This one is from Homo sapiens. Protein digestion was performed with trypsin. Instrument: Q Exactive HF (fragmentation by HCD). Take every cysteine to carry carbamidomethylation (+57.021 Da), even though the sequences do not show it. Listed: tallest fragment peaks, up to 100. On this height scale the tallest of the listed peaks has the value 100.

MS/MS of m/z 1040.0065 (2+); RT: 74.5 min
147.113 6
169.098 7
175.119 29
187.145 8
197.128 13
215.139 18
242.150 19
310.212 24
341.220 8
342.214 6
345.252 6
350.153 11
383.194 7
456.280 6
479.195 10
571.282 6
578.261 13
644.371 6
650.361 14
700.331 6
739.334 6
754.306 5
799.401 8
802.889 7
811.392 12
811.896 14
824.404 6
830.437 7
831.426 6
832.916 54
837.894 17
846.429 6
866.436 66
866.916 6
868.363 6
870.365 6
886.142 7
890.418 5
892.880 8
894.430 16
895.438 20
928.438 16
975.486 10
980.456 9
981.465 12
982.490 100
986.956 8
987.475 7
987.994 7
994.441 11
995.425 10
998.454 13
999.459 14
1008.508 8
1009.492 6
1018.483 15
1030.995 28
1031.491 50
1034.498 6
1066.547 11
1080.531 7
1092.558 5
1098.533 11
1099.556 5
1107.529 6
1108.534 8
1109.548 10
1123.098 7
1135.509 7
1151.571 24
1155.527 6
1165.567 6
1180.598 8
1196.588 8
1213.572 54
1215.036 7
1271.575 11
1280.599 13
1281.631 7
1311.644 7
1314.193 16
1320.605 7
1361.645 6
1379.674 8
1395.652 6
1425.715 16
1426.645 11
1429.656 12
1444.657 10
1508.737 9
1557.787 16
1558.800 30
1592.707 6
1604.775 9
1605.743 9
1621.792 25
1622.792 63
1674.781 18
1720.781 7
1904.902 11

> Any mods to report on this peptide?
No, none to report.

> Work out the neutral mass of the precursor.
With 1.00728 as the proton mass, (m/z − 1.00728) × 2 = 2077.998 Da.

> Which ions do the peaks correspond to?
y1 (175.119) | y5 (650.361) | y7 (866.436) | y8 (981.465) | y9 (1080.531) | y10 (1151.571) | y11 (1280.599) | y12 (1379.674) | y13 (1508.737) | y14^2+ (832.916) | y15^2+ (890.418) | y17^2+ (982.490) | b5 (571.282) | b6 (700.331) | b7 (799.401) | b8 (928.438) | b9 (999.459) | b10 (1098.533) | b11 (1213.572) | b13 (1429.656) | b14 (1592.707) | b15 (1720.781) | b17 (1904.902) | y3-NH3 (342.214) | y14-NH3^2+ (824.404) | p-H2O^2+ (1030.995) | p-NH3^2+ (1031.491) | int QL (242.150)

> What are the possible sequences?
DAIDREVEAVDSEYQLAR (0.99)

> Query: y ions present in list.
y1, y5, y7, y8, y9, y10, y11, y12, y13, y14, y15 and y17.

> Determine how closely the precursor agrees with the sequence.
Computed m/z 1040.0031, giving +3.3 ppm error.

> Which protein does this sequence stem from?
Nardilysin (NRDC, O43847), residues 302 to 319.